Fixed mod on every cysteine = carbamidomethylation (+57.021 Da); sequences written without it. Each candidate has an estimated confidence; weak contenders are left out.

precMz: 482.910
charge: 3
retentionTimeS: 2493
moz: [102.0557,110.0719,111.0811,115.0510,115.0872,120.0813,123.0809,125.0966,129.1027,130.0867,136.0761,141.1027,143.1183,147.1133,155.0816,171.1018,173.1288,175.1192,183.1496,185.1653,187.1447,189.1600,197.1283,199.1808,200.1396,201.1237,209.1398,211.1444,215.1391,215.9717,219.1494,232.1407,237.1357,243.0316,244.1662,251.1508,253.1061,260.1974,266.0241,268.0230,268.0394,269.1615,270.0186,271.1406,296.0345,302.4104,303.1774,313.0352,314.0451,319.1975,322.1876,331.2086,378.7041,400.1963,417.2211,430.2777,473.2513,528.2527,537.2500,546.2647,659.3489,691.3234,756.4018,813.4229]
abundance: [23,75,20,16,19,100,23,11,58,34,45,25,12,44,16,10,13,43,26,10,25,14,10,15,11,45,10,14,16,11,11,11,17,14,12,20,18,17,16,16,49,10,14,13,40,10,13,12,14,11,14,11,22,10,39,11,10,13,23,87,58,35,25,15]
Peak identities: imm. F (120.08), y4 (546.26), y5 (659.35), y1 (175.12), y3 (417.22), b5 (691.32), y6 (756.40), imm. E (102.06), b3 (537.25), y6 2+ (378.70), y7 (813.42), y4-H2O (528.25), y2 (303.18), b3-CH4SO (473.25), y3-NH3 (400.20)
Plausible peptides:
1. M(ox)K(gg)FPGPLENQR: very high, 99%
Theoretical neutral mass: 1445.7085 Da
Intensity explained: 34%
Bonds covered: 8 of 10
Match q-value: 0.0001
Measured neutral mass: 1445.708 Da
Order not fixed by the main ion series: M1-F3

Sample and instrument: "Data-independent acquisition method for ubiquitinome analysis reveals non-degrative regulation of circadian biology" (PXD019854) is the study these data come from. Organism(s): Homo sapiens. Experimental condition: strain: U2OS; material: cells; treatment: MG132 (proteasome inhibitor); dose: 10 µM; time: 4 h; medium: DMEM with 10% fetal bovine serum; extract: diGly (K-ε-GG) antibody enrichment; fraction: pool P1. Peptides were produced with trypsin as the protease. Instrument = Q Exactive; fragmentation = HCD.